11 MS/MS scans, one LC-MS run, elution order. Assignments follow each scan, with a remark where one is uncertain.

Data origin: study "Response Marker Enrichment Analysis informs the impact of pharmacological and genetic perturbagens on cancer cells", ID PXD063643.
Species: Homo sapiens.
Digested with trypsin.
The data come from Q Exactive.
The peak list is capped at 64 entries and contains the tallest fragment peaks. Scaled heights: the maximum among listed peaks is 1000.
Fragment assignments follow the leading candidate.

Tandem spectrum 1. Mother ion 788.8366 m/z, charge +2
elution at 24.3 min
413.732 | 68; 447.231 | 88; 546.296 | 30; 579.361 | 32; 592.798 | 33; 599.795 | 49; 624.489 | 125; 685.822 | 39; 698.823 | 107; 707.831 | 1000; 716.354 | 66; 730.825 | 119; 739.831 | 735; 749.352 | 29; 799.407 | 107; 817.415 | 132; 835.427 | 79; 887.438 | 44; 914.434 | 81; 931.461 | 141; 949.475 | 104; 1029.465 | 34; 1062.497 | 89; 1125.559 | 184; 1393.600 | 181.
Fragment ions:
- 447.231: y4
- 546.296: y5 +V
- 817.415: y8-H3PO4
- 931.461: y9-H3PO4
- 1062.497: y10-H3PO4
Assignment: LSSEMNTS(ph)TVNSAR
ID confidence: 35%
Lower-ranked matches: LSSEMNT(ph)STVNSAR (prob. 20%); LSSEMNTST(ph)VNSAR (prob. 15%); LSS(ph)EMNTSTVNSAR (prob. 10%)
The fragments leave the site open.
Measured neutral mass: 1575.659 Da

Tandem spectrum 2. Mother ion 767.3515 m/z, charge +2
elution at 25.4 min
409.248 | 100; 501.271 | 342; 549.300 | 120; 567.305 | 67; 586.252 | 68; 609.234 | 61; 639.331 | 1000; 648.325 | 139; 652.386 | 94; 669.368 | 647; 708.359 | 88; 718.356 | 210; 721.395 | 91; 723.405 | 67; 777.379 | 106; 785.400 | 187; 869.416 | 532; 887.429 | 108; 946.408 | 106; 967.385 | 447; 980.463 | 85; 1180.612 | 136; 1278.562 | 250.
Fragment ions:
- 501.271: y4
- 967.385: y8
- 1278.562: y11 +PLT
- 567.305: b6
- 869.416: y8-H3PO4
- 1180.612: y11-H3PO4
- 639.331: y12-H3PO4++
- 549.300: b6-H2O
- 718.356: prec-H3PO4++
Assignment: GTPPLTPSDS(ph)PQTR
ID confidence: 75%
Lower-ranked matches: GTPPLTPS(ph)DSPQTR (prob. 15%)
The fragments leave the site open.
Measured neutral mass: 1532.688 Da

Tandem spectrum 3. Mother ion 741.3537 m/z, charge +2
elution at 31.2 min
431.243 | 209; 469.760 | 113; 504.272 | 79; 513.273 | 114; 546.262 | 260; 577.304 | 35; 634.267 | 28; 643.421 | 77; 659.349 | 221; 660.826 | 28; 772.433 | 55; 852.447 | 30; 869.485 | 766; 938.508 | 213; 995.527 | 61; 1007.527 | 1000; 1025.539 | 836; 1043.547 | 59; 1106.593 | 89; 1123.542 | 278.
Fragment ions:
- 546.262: y4
- 659.349: y5 +L
- 772.433: y6 +L
- 869.485: y7 +P
- 938.508: y8-H3PO4
- 469.760: y8-H3PO4++
- 1025.539: y9-H3PO4
- 513.273: y9-H3PO4++
Assignment: TSAVSS(ph)PLLDQQR
ID confidence: 98%
Chemical formula: C58H101N18O25P; Measured neutral mass: 1480.693 Da

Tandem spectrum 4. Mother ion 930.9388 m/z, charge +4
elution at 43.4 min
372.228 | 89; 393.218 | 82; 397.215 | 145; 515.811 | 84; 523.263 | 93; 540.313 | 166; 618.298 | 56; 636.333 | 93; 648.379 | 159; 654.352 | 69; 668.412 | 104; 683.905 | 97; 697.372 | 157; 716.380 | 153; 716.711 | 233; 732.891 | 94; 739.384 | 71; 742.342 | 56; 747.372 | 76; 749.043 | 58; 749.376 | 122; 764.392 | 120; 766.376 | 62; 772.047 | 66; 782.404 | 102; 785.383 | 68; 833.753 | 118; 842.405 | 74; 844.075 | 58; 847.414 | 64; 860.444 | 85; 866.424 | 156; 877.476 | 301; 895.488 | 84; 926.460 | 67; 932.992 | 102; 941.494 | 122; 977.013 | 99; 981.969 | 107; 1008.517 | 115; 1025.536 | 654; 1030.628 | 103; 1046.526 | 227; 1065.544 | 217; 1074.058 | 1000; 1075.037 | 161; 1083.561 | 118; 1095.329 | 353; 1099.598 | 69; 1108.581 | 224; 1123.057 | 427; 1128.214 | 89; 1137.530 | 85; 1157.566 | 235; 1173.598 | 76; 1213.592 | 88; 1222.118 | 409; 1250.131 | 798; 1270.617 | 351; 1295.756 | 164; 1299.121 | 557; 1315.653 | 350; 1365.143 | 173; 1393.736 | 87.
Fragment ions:
- 372.228: y3 +PQK
- 540.313: y5 +PA
- 668.412: y6 +K
- 1030.628: y9 +PHK
- 515.811: y9++
- 1393.736: y12 +PVS(ph)
- 697.372: y12++
- 732.891: y13++ +A
- 926.460: y16++ +EEE
- 1123.057: y20++
- 749.043: y20+++
- 782.404: b8
- 895.488: b9 +L
- 1083.561: b11 +MG
- 1295.756: y12-H3PO4
- 648.379: y12-H3PO4++
- 683.905: y13-H3PO4++
- 941.494: y17-H3PO4++
- 981.969: y17-NH3++
- 977.013: y18-H3PO4++
- 1025.536: y19-H3PO4++
- 1074.058: y20-H3PO4++
- 1157.566: y21-H3PO4++
- 1270.617: y23-H3PO4++
- 1299.121: y24-H3PO4++
- 393.218: b4-NH3
- 764.392: b8-H2O
- 877.476: b9-H2O
- 1008.517: b10-H2O
- 1065.544: b11-H2O
- 749.376: y20+++ isotope
Assignment: QLPALDGSLMGPES(ph)PPAQEEEAPVS(ph)PHKKPAPQK
ID confidence: 90%
Chemical formula: C156H252N42O57P2S; Measured neutral mass: 3719.726 Da

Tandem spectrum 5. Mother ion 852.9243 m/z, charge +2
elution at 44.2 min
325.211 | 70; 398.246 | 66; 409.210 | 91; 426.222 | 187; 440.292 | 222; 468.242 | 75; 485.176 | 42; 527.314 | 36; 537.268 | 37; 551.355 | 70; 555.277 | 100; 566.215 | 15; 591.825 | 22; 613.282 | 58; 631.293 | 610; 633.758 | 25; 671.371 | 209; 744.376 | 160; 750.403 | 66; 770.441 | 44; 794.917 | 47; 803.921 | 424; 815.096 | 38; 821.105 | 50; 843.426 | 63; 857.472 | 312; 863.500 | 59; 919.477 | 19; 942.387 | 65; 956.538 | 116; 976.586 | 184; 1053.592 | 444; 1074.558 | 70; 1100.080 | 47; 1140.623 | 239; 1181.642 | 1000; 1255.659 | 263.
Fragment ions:
- 631.293: y5
- 744.376: y6 +L
- 857.472: y7 +L
- 956.538: y8 +V
- 1181.642: y10 +PQ
- 1074.558: b9
- 613.282: y5-H2O
- 863.500: b8-H3PO4
- 976.586: b9-H3PO4
- 551.355: int PQVLL
Assignment: KDS(ph)IPQVLLPEEEK
ID confidence: 90%
Chemical formula: C72H122N17O28P; Measured neutral mass: 1703.834 Da

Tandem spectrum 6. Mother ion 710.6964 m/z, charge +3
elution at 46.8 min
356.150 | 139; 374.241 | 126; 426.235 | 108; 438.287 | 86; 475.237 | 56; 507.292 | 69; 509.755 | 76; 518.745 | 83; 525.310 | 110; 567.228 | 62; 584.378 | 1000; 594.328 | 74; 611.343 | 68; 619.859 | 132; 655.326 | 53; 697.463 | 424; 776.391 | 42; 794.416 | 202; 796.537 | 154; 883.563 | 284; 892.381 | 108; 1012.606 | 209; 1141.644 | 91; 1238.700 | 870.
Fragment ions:
- 374.241: y3 +VQK
- 584.378: y5 +PL
- 697.463: y6 +L
- 796.537: y7 +V
- 883.563: y8 +S
- 1012.606: y9 +E
- 1141.644: y10 +E
- 1238.700: y11 +P
- 619.859: y11++
- 892.381: b8
- 611.343: y11-NH3++
- 794.416: b8-H3PO4
- 426.235: int PAEK
Assignment: AES(ph)PAEKVPEESVLPLVQK
ID confidence: 90%
Chemical formula: C91H153N22O34P; Measured neutral mass: 2129.067 Da

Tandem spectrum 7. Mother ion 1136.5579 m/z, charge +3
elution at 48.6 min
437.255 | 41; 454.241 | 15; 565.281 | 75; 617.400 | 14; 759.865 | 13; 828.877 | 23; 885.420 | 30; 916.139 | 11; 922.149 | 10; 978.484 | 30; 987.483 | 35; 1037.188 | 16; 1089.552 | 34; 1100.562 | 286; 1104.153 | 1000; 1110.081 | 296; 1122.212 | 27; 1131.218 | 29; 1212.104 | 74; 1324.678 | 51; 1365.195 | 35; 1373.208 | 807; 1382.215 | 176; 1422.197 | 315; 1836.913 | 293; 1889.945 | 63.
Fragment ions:
- 1889.945: y16
- 1100.562: y19++ +PGR
- 1422.197: y25++
- 759.865: b14++
- 1212.104: y22-H3PO4++
- 1324.678: y24-H3PO4++
- 1373.208: y25-H3PO4++
Assignment: TPTHQPPKPGS(ph)PGRPAC(cam)PLSNLLLQSYEER
ID confidence: 60%
Measured neutral mass: 3406.652 Da

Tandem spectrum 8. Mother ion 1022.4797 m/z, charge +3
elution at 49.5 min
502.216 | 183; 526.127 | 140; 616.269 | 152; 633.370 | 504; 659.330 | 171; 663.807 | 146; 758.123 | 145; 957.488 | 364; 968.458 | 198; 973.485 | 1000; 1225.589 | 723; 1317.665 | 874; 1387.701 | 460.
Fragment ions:
- 1317.665: y12
- 659.330: y12++
- 1225.589: y23++
- 502.216: b5
Assignment: GTDDLNPVTSTPAKPSS(ph)PPPEFSFNTPGK
ID confidence: 25%
Lower-ranked matches: GTDDLNPVTST(ph)PAKPSSPPPEFSFNTPGK (prob. 15%); GTDDLNPVTS(ph)TPAKPSSPPPEFSFNTPGK (prob. 10%); GTDDLNPVTSTPAKPS(ph)SPPPEFSFNTPGK (prob. 5%)
The fragments leave the site open.
Measured neutral mass: 3064.417 Da

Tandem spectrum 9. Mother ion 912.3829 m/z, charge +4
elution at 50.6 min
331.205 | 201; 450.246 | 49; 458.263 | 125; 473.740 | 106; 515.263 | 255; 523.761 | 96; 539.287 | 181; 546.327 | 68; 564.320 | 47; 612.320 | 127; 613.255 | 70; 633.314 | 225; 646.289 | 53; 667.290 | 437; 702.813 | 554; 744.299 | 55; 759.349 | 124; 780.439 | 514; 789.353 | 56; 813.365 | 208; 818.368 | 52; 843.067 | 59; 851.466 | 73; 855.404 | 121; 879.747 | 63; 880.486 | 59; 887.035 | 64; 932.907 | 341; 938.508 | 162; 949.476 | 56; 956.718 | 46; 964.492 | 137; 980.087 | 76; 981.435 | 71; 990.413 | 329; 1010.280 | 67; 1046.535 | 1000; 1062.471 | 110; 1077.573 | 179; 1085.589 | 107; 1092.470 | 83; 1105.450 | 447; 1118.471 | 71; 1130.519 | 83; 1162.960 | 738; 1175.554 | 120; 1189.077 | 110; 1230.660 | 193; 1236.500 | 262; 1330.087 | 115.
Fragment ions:
- 546.327: y5
- 780.439: y7 +PH
- 938.508: y9 +SA
- 1085.589: y10 +F
- 932.907: y17++
- 990.413: y18++ +D
- 1105.450: y20++ +DD
- 1162.960: y21++ +D
- 1236.500: y22++ +F
- 1062.471: b10
- 1175.554: b11 +L
- 515.263: b5-H3PO4
- 612.320: b6-H3PO4
- 964.492: b10-H3PO4
- 1077.573: b11-H3PO4
- 539.287: b11-H3PO4++
- 450.246: int PHSK
Assignment: KS(ph)PYGPPPTGLFDDDDGDDDDDFFSAPHSKPSK
ID confidence: 90%
Chemical formula: C157H221N38O61P; Measured neutral mass: 3645.502 Da

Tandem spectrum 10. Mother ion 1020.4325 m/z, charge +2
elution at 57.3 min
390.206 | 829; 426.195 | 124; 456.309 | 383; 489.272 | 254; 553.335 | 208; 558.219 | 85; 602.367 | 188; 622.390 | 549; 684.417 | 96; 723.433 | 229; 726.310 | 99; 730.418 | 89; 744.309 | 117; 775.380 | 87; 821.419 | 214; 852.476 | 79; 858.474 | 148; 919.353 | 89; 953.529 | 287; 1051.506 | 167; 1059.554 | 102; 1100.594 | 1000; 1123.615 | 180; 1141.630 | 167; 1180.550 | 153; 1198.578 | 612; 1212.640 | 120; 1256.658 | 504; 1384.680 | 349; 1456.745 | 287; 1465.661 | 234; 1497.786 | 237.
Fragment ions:
- 821.419: y7
- 1051.506: y9 +TE
- 1198.578: y10 +F
- 1384.680: y12 +SV
- 622.390: y6-H3PO4
- 852.476: y8-H3PO4
- 953.529: y9-H3PO4
- 1100.594: y10-H3PO4
- 558.219: b6-H3PO4
Assignment: ANS(ph)TSDSVFTETPS(ph)PVLK
ID confidence: 40%
Lower-ranked matches: ANST(ph)SDSVFTETPS(ph)PVLK (prob. 25%); ANSTS(ph)DSVFTETPS(ph)PVLK (prob. 20%)
The fragments leave the site open.
Measured neutral mass: 2038.850 Da

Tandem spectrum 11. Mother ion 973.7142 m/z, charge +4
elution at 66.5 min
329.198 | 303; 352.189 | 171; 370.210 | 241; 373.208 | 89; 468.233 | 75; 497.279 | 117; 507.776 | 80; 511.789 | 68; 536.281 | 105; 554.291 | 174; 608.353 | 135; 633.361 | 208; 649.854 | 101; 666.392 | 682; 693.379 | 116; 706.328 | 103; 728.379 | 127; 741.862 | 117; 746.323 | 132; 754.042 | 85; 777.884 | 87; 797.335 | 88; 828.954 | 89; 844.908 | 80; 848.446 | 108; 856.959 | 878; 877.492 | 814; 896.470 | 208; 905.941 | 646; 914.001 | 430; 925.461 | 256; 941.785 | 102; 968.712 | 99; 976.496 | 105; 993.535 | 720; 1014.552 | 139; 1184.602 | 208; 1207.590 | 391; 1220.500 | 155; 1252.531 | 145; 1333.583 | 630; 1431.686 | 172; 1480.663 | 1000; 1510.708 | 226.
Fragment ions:
- 329.198: y3 +PGR
- 706.328: y6 +PIS(ph)
- 741.862: y14++
- 905.941: y18++
- 370.210: b3 +QIQ
- 554.291: b5 +PS
- 608.353: y6-H3PO4
- 877.492: y9-H3PO4
- 1014.552: y10-H3PO4
- 507.776: y10-H3PO4++
- 728.379: y15-H3PO4++
- 856.959: y18-H3PO4++
- 536.281: b5-H2O
Assignment: QIQPSPPWSYDQSYQYLGSIASPSVHPATPIS(ph)PGR
ID confidence: 90%
Chemical formula: C173H256N45O56P; Measured neutral mass: 3890.828 Da